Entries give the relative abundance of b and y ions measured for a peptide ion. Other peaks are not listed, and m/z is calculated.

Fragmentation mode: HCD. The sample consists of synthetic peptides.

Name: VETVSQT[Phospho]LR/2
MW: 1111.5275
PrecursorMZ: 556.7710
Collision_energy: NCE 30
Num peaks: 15
175.119 16 y1
229.118 81 b2
288.203 23 y2
299.141 1 y4++
330.166 29 b3
342.657 2 y5++
392.192 4 y6++
442.716 2 y7++
469.217 5 y3
516.266 4 b5
597.276 6 y4
684.308 89 y5
783.376 32 y6
884.424 100 y7
1013.466 8 y8

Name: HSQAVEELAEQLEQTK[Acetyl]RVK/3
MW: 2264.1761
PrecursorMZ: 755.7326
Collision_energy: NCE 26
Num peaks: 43
147.113 8 y1
225.098 56 b2
246.181 2 y2
353.157 6 b3
391.177 2 b7++
401.251 7 y6++
402.282 5 y3
424.194 9 b4
447.719 8 b8++
465.772 4 y7++
483.238 16 b9++
522.314 6 y8++
523.262 13 b5
547.759 9 b10++
572.388 7 y4
586.343 9 y9++
611.789 3 b11++
650.865 7 y10++
652.305 7 b6
668.331 5 b12++
673.436 11 y5
686.383 5 y11++
742.925 11 y12++
781.348 24 b7
801.494 16 y6
807.446 13 y13++
871.968 21 y14++
894.432 17 b8
921.502 28 y15++
930.537 26 y7
957.021 41 y16++
965.469 17 b9
1010.508 12 b17++
1021.050 82 y17++
1043.621 14 y8
1060.043 5 b18++
1064.566 100 y18++
1094.511 13 b10
1171.679 8 y9
1222.570 9 b11
1300.722 9 y10
1335.654 2 b12
1371.759 5 y11

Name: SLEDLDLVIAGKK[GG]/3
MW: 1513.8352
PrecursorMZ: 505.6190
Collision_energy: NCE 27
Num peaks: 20
201.123 34 b2
259.158 2 y4++
315.700 20 y5++
330.166 4 b3
389.251 6 y2
445.193 4 b4
446.272 59 y3
517.309 99 y4
535.832 2 y9++
558.277 7 b5
593.346 4 y10++
630.393 100 y5
657.867 22 y11++
673.304 27 b6
729.462 24 y6
786.388 36 b7
842.546 6 y7
885.456 19 b8
957.573 10 y8
1070.657 2 y9

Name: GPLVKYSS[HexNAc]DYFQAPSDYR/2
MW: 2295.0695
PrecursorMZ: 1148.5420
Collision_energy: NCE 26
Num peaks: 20
175.119 9 y1
268.166 32 b3
338.182 100 y2
367.234 51 b4
453.209 4 y3
495.329 14 b5
637.294 75 y5
658.392 49 b6
708.331 49 y6
745.424 17 b7
836.390 26 y7
965.429 9 y14++
983.458 22 y8
1146.521 38 y9
1261.548 14 y10
1551.660 6 y11
1638.692 8 y12
1659.790 6 b13
1756.843 11 b14
1801.755 10 y13

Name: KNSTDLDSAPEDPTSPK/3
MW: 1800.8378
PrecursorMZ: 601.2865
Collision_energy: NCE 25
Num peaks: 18
244.166 3 y2
330.177 1 b3
387.685 3 b7++
431.201 7 b8++
435.714 100 y8++
466.720 2 b9++
471.232 5 y9++
529.298 10 y5
546.252 6 b5
644.325 7 y6
659.336 5 b6
773.368 6 y7
774.363 10 b7
861.395 14 b8
870.420 72 y8
932.432 26 b9
941.457 2 y9
1028.490 2 y10

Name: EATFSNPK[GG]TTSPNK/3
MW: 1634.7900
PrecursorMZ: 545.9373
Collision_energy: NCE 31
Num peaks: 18
147.113 7 y1
201.087 8 b2
261.156 5 y2
302.135 2 b3
324.172 2 y6++
358.208 29 y3
445.241 20 y4
493.767 100 y8++
546.288 27 y5
550.788 9 y9++
594.304 12 y10++
647.336 69 y6
667.839 10 y11++
718.362 5 y12++
889.474 4 y7
986.527 22 y8
1100.569 3 y9
1187.601 3 y10

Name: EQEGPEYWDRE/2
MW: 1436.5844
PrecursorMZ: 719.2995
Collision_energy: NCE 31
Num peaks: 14
148.060 38 y1
258.108 40 b2
304.162 42 y2
387.151 7 b3
419.188 45 y3
497.717 38 y7++
526.228 12 y8++
605.268 94 y4
645.773 10 b10++
768.331 94 y5
897.374 19 y6
994.427 59 y7
1051.448 100 y8
1180.491 66 y9

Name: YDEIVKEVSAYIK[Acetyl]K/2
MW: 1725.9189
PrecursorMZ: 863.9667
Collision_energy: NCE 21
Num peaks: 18
147.113 6 y1
317.218 35 y2
408.140 12 b3
521.224 13 b4
593.366 11 y4
603.858 8 y10++
620.293 29 b5
724.922 100 y12++
751.435 12 y6
790.914 12 b13++
850.503 24 y7
877.430 10 b7
976.499 15 b8
979.546 36 y8
1107.641 45 y9
1134.568 8 b10
1206.709 28 y10
1410.715 14 b12

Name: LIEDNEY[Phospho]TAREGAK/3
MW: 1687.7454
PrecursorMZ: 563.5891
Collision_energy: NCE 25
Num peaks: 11
147.113 1 y1
227.175 12 b2
275.171 1 y3
356.218 1 b3
488.218 1 y8++
552.740 1 y9++
609.761 7 y10++
667.275 15 y11++
731.796 100 y12++
788.338 23 y13++
975.430 1 y8

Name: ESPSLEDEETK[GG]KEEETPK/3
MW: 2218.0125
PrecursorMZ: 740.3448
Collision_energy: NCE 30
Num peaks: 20
147.113 5 y1
217.082 14 b2
244.166 45 y2
345.213 17 y3
430.722 2 y7++
474.256 7 y4
551.791 5 y8++
602.314 12 y9++
603.298 5 y5
666.836 10 y10++
731.357 24 y11++
732.341 19 y6
788.870 57 y12++
853.392 98 y13++
860.436 14 y7
909.934 71 y14++
953.450 100 y15++
1001.976 74 y16++
1102.574 5 y8
1203.622 5 y9

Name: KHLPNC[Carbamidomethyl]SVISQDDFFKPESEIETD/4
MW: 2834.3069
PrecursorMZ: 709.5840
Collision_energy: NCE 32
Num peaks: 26
134.045 37 y1
235.092 100 y2
266.161 8 b2
364.135 5 y3
379.245 37 b3
419.205 15 b7++
468.740 30 b8++
525.282 24 b9++
568.798 9 b10++
590.341 2 b5
632.827 3 b11++
671.314 8 y11++
690.340 9 b12++
747.854 14 b13++
750.372 4 b6
787.039 3 b20+++
821.388 11 b14++
837.404 8 b7
894.922 10 b15++
936.472 28 b8
958.970 4 b16++
1049.556 15 b9
1115.533 4 b19++
1136.588 5 b10
1180.055 18 b20++
1236.597 3 b21++

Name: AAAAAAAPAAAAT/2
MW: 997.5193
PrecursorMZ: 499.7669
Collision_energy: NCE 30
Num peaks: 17
120.066 70 y1
143.081 69 b2
191.103 34 y2
214.119 100 b3
262.140 4 y3
285.156 86 b4
333.177 3 y4
356.193 69 b5
427.230 69 b6
498.267 56 b7
501.267 31 y6
572.304 14 y7
595.320 45 b8
666.357 52 b9
737.394 46 b10
785.415 2 y10
808.431 17 b11